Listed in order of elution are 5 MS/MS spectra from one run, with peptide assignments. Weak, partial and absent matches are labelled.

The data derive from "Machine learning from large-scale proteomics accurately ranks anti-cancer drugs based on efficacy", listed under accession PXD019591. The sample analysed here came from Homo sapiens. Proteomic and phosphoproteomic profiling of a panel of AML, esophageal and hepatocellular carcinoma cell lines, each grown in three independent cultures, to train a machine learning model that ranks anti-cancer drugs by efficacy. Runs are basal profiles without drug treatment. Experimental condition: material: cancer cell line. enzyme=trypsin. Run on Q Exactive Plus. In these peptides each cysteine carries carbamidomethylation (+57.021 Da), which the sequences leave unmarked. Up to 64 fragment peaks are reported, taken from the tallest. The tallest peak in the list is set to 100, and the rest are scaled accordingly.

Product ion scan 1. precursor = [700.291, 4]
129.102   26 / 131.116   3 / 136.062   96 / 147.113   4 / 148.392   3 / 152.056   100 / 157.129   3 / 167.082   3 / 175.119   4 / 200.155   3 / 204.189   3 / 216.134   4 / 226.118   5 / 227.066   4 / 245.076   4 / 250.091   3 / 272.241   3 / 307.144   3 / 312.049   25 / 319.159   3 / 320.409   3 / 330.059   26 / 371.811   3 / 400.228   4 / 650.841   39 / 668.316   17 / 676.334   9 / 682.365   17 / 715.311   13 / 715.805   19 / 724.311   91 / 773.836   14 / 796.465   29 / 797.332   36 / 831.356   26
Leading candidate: no confident match
Observed mass: 2797.135 Da

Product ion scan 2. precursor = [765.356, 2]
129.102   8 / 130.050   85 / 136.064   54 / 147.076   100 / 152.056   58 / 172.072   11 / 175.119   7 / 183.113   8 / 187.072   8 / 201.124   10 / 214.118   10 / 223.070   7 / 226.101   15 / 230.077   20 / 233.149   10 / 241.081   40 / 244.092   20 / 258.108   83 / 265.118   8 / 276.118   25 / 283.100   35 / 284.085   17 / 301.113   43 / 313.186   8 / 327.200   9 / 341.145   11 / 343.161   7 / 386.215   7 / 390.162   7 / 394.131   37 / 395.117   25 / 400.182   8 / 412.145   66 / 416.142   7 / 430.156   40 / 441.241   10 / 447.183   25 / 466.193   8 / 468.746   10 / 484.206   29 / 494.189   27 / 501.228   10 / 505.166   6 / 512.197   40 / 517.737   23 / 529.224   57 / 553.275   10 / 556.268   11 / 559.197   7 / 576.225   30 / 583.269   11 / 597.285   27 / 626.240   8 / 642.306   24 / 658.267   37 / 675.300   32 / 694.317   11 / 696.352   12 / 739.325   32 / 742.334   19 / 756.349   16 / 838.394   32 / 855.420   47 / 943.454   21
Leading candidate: no peptide assigned
Observed mass: 1528.697 Da

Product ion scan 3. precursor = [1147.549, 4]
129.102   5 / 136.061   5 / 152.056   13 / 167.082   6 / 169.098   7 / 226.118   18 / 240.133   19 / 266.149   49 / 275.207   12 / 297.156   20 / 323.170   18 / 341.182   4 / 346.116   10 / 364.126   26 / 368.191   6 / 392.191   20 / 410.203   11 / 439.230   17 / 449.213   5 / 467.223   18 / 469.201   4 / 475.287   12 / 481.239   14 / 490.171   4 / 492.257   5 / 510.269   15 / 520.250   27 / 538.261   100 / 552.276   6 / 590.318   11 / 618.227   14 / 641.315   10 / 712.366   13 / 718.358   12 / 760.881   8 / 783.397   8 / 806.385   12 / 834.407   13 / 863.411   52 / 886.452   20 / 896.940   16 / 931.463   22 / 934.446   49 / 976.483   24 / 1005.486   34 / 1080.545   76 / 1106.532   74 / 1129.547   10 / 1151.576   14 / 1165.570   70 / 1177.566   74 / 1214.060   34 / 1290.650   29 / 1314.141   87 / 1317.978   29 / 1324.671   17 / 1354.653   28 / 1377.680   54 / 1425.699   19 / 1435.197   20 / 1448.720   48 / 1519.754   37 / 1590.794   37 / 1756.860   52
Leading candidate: unidentified
Observed mass: 4586.167 Da

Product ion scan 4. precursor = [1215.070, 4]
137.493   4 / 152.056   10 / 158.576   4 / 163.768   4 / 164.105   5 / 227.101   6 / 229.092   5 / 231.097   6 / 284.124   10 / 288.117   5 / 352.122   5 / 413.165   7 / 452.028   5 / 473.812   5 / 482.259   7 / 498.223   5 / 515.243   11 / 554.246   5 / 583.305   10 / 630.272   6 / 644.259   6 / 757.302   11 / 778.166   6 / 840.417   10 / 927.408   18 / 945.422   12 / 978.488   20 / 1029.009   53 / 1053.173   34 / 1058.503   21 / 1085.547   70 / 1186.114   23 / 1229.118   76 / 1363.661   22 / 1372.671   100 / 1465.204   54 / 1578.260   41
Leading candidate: unidentified
Observed mass: 4856.251 Da

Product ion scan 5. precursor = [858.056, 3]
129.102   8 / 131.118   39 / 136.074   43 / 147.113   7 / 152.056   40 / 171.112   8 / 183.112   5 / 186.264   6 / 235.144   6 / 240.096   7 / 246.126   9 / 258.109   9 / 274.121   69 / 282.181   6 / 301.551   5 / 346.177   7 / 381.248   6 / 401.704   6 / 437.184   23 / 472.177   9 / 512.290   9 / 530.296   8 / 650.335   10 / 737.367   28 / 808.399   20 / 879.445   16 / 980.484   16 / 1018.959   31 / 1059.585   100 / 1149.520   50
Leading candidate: no confident match
Observed mass: 2571.146 Da